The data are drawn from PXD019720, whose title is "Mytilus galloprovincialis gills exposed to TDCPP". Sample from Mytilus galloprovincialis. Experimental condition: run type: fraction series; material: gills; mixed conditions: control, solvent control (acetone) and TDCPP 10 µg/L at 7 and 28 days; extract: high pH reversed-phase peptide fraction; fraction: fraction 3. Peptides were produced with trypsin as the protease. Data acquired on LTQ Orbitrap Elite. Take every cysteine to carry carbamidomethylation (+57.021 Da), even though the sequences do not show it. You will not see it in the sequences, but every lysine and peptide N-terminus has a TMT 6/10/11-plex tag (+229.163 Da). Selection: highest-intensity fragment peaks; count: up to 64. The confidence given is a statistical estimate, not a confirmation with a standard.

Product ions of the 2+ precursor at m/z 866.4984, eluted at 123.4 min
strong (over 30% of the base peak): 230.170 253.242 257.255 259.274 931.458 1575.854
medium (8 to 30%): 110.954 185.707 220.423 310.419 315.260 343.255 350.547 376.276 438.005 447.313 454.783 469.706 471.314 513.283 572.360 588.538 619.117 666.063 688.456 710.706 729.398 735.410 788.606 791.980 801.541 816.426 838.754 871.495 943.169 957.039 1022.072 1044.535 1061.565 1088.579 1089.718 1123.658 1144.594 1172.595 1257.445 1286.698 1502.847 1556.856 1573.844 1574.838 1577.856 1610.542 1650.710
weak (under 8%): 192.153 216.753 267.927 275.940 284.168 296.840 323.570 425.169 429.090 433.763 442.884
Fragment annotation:
230.170 → whole tag
315.260 → a1
343.255 → b1
376.276 → y1
447.313 → y2
471.314 → b2
572.360 → a3
688.456 → y4
729.398 → b4
801.541 → y5
816.426 → b5
931.458 → b6
1044.535 → b7
1172.595 → b8
Candidate peptides: {"LQEESDLQLAK": 0.99}
Modified residues: only the fixed ones | Precursor mass error: +0.1 ppm | Bond coverage: 9 of 10 | Precursor neutral mass: 1730.982 Da